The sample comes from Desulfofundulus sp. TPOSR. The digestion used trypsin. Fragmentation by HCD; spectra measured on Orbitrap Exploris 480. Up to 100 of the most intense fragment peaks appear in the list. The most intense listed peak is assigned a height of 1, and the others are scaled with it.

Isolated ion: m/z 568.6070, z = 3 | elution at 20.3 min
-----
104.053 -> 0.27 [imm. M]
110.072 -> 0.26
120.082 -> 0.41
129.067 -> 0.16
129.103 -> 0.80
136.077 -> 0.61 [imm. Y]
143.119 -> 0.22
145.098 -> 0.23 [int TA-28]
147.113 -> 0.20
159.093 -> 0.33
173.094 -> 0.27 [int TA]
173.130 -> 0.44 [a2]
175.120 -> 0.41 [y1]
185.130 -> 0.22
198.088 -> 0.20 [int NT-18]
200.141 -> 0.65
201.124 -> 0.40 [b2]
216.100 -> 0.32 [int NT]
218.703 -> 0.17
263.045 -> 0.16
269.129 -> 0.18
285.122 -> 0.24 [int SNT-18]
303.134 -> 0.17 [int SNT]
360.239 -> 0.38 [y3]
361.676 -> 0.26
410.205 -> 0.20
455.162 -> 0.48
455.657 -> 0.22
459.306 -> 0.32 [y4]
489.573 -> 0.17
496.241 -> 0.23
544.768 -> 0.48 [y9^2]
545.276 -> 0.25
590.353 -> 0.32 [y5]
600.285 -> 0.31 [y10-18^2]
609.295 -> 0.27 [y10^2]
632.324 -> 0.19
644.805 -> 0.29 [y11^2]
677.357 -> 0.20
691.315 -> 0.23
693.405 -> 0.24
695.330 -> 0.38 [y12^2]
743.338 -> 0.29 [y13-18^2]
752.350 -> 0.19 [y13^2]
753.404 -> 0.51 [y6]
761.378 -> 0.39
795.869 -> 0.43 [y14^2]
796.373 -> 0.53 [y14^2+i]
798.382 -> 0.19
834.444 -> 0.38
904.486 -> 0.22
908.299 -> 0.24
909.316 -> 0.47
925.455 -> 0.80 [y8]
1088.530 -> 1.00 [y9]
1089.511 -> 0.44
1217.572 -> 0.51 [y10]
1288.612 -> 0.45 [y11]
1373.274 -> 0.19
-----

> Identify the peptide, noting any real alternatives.
ISNTAEYGDYMVGKR - 90%

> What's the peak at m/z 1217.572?
The ion y10 accounts for m/z 1217.572: the last 10 residues (EYGDYMVGKR), charge 1+.

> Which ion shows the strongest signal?
At m/z 1088.530 the ion is y9, which denotes the last 9 residues (YGDYMVGKR), charge 1+.